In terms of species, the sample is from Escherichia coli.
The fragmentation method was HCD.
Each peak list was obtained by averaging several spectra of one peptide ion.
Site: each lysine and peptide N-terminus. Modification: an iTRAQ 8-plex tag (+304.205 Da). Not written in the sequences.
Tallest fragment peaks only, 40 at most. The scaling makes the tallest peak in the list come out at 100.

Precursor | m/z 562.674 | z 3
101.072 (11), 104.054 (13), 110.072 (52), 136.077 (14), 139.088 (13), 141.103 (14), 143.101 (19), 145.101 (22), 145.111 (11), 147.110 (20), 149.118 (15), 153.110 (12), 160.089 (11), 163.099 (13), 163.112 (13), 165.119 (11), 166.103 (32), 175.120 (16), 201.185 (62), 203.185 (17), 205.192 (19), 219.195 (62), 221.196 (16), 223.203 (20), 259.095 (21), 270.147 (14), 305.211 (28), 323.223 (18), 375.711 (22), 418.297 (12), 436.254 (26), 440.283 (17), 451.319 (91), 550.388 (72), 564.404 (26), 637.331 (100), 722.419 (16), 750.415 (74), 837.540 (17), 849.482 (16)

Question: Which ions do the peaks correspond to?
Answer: 451.319 -> y1 +K | 550.388 -> y2 +V | 837.540 -> y5 +TSV | 436.254 -> b1 +M | 637.331 -> b3 +SN | 750.415 -> b4 +L | 849.482 -> b5 +V | 722.419 -> a4 | 104.054 -> immonium M | 305.211 -> whole tag

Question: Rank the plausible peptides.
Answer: MSNLVTSVVK
Estimated confidence: 99%